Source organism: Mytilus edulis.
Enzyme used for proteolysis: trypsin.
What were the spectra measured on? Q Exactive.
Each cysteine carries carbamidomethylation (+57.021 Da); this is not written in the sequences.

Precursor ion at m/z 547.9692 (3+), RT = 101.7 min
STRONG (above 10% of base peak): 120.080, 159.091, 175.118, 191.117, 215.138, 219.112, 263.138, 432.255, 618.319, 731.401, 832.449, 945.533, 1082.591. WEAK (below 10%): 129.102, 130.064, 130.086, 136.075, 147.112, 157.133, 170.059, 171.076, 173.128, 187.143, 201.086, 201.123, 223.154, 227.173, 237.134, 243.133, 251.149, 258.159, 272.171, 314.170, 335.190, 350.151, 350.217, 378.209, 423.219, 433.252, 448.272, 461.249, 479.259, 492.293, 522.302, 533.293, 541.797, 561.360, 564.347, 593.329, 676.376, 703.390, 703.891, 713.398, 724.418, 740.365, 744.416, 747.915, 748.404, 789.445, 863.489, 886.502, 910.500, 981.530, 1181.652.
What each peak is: 175.12: y1 +R; 432.26: y4 +GTV; 618.32: y6 +AD; 731.40: y7 +L; 832.45: y8 +T; 945.53: y9 +L; 1082.59: y10 +H; 541.80: y10^2+; 1181.65: y11 +V; 747.92: y14^2+ +AEI; 219.11: b2 +FA; 713.40: y7-18; 703.39: y13-18^2+; 191.12: a2; 173.13: internal-TV-28; 187.14: internal-LT-28; 201.09: internal-AE; 201.12: internal-TV; 215.14: internal-LT; 223.15: internal-HL-28; 237.13: internal-VH; 243.13: internal-EI; 251.15: internal-HL; 314.17: internal-AEI; 350.22: internal-IVH; 479.26: internal-EIVH; 120.08: immonium F; 703.89: y13-18^2+ isotope
Possible identities:
* FAEIVHLTLADGTVR, probability 99%
Mods: none
Bonds covered: 10 of 14
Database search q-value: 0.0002
Protein: Vacuolar proton pump subunit B (MEDL_8795, A0A8S3QEM3)
Position in protein: 54-68